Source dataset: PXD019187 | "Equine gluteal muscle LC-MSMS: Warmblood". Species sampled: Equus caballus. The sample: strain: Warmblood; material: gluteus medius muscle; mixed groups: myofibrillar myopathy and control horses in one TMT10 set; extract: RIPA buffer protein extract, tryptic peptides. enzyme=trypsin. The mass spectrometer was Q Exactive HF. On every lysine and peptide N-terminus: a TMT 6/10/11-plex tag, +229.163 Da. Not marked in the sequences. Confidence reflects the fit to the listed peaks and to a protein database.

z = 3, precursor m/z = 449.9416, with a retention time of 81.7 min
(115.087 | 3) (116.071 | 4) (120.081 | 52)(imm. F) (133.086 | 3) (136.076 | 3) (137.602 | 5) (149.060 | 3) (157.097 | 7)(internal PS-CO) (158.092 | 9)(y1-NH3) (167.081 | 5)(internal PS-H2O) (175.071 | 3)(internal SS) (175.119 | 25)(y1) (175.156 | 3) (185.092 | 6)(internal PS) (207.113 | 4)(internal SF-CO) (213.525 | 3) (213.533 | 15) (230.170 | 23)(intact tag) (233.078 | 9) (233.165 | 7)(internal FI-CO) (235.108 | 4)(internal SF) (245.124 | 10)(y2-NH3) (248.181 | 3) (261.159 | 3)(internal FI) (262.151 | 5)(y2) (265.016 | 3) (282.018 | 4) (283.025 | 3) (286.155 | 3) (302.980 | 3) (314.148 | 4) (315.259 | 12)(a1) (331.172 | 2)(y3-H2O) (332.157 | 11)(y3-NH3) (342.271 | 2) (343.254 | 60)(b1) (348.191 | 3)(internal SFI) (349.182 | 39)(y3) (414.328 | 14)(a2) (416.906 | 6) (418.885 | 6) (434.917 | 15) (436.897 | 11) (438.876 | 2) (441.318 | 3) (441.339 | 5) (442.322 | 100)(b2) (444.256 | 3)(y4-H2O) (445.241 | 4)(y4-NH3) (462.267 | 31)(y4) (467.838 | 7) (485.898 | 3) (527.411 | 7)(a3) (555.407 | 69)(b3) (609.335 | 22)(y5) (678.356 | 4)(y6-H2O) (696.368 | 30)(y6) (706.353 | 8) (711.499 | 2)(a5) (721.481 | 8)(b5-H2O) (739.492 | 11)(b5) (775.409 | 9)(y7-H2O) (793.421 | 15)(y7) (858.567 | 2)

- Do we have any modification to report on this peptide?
  None.

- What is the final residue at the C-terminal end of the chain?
  R = arginine.

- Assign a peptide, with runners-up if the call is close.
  {"LVLPSFISSR": "99%"}

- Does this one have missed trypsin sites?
  No.

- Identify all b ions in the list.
  b1, b2, b3 and b5.

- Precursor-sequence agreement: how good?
  The expected m/z is 449.9448, making the error -7.0 ppm.

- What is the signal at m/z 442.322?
  The ion observed at m/z 442.322 is b2. It represents the first 2 residues (LV), charge 1+.